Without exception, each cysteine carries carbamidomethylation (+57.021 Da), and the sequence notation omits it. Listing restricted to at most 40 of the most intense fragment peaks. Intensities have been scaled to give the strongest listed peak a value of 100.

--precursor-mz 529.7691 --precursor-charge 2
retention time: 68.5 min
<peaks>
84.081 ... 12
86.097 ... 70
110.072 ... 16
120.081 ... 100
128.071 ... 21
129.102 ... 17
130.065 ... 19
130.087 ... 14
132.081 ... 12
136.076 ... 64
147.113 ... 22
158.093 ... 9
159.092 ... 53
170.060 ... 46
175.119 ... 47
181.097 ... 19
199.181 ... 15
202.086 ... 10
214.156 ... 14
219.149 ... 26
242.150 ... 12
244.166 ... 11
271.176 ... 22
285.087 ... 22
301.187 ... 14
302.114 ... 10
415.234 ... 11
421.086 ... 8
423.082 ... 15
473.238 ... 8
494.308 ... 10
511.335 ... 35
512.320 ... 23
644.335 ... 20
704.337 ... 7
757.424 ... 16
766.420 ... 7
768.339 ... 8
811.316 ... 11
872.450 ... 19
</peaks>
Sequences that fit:
  WDLTQNGPK, almost certain, 99%
Mods: none | Elemental formula: C47H71N13O15 | Theoretical neutral mass: 1057.5193 Da | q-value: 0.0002 | Protein match: IgGFc-binding protein-like (CELE_T01D3.6, G5EDT4) | Position in protein: 824-832
Annotated peaks: 84.08: imm(K-NH3) | 86.10: imm(L/I) | 129.10: y1-H2O | 130.09: y1-NH3 | 147.11: y1 | 159.09: imm(W) | 244.17: y2 | 301.19: y3 | 302.11: b2 | 415.23: y4 | 644.34: y6 | 757.42: y7 | 872.45: y8

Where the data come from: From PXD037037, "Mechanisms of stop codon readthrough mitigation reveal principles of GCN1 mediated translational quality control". Species in the dataset: Caenorhabditis elegans and Homo sapiens. Digested with trypsin. Acquisition: HCD on Q Exactive HF.